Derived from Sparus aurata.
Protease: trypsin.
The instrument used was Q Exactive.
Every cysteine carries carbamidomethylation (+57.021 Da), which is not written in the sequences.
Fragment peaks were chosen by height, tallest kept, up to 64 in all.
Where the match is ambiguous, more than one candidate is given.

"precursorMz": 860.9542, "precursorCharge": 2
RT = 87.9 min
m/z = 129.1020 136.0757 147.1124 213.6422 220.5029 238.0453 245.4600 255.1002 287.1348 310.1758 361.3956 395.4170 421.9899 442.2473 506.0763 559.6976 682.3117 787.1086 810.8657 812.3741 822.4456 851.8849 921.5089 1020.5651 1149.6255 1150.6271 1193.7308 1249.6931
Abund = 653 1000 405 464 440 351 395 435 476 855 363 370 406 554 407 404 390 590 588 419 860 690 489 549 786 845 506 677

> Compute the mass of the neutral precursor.
The calculation (m/z − 1.00728) × 2 returns 1719.894 Da.

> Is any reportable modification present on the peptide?
None.

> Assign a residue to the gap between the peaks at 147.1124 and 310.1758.
The residue matching the gap of 163.0634 is tyrosine (Y), residue mass 163.0633.

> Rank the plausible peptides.
  SAQWVEVVGRDAIYK [99%]

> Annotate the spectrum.
147.11 -> y(1), 310.18 -> y(2), 822.45 -> y(7), 921.51 -> y(8), 1149.63 -> y(10), 287.13 -> b(3), 129.10 -> y(1)-H2O, 136.08 -> immonium Y, 1150.63 -> y(10) 13C

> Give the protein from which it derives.
Pterin-4-alpha-carbinolamine dehydratase (PCBD1, A0A671XME6), residues 25 to 39.

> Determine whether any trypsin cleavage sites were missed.
Yes: after R10 (1 in all).